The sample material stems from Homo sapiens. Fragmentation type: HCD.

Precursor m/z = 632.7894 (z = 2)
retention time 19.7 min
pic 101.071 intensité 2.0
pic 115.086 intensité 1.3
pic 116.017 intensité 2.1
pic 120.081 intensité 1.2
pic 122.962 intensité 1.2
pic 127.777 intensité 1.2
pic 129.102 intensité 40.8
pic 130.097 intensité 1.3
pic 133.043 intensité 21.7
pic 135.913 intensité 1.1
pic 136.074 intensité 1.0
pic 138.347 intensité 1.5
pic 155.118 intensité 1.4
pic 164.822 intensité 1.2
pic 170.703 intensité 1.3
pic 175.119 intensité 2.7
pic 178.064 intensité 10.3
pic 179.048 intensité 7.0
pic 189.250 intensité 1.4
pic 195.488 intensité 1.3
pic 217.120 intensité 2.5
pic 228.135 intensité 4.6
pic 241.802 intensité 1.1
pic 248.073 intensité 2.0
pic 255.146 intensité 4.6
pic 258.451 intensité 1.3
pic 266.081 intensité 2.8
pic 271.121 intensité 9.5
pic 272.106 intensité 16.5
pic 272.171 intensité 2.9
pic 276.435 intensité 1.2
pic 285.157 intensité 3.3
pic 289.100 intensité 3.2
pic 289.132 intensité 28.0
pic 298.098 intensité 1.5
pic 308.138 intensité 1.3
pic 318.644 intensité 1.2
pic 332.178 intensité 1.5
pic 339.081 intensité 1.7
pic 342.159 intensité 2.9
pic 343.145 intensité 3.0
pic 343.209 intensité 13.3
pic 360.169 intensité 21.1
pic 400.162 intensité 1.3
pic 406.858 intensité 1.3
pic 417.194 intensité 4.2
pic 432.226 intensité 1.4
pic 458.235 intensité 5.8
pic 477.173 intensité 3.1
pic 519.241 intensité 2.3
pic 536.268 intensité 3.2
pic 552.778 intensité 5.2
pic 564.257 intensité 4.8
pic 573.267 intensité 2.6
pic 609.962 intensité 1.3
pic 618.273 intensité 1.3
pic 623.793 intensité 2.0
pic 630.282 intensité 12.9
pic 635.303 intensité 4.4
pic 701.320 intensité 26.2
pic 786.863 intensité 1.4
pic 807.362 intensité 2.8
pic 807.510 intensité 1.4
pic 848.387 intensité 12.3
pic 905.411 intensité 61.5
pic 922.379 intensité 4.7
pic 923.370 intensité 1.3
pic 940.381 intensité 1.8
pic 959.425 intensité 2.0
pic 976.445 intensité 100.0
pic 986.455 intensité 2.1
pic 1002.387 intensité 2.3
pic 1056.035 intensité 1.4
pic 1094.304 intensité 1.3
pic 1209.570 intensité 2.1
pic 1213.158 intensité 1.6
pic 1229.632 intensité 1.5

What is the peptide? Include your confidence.
C(+57.02)KAGFAGDDAPR (0.99)

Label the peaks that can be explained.
120.081 is immonium F; 133.043 is a1; 175.119 is y1; 255.146 is y2-17; 271.121 is b2-18; 272.106 is b2-17; 272.171 is y2; 289.132 is b2; 332.178 is a3; 342.159 is b3-18; 343.145 is b3-17; 343.209 is y3; 360.169 is b3; 400.162 is b4-17; 417.194 is b4; 458.235 is y4; 536.268 is a5; 552.778 is y11^2; 564.257 is b5; 573.267 is y5; 618.273 is b6-17; 623.793 is precursor-18^2; 630.282 is y6; 635.303 is b6; 701.320 is y7; 848.387 is y8; 905.411 is y9; 922.379 is b9; 959.425 is y10-17; 976.445 is y10

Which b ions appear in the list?
b2, b3, b4, b5, b6 and b9.